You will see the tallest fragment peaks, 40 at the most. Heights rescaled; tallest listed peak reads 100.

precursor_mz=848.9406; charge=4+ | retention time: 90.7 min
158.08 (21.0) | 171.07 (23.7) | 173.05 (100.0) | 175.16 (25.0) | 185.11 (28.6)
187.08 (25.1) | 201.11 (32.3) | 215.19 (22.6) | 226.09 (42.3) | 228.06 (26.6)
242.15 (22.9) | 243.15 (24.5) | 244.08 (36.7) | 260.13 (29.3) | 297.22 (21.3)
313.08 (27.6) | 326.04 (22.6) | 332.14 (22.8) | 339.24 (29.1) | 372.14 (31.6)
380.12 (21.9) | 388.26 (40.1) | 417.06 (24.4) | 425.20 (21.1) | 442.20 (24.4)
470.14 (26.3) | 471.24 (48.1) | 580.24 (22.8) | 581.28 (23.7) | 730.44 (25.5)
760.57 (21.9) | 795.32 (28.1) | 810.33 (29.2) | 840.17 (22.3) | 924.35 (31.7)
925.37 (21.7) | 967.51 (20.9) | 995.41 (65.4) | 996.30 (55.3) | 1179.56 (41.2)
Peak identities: 260.13 [y2], 388.26 [y3], 730.44 [y6], 201.11 [b2], 158.08 [b3^2+], 580.24 [b6], 810.33 [b8], 924.35 [b9], 995.41 [b10], 1179.56 [b12], 967.51 [b19^2+], 242.15 [y2-H2O], 243.15 [y2-NH3], 297.22 [b3-H2O], 425.20 [b5-H2O], 173.05 [a2], 925.37 [b9 13C]
Suggested sequence: TVNAGHETNALAVANKQVDVATNNTENLDKLK, probable, 90%
Formula: C142H238N44O52; Theoretical neutral mass: 3391.7332 Da; Explained intensity: 46%; Protein: Phosphonates-binding periplasmic protein (phnD, P16682); Order not fixed by the main ion series: T1-V2, A4-H6, E7-T8, L11-A12, V13-D19, V20-E26, N27-D29, L31-K32

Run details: The analysed material came from Escherichia coli. The sample: material: cells. Peptides were produced with trypsin as the protease. Spectrometer: Orbitrap Fusion Lumos. MS2 resolution: low (0.5 m/z tolerance).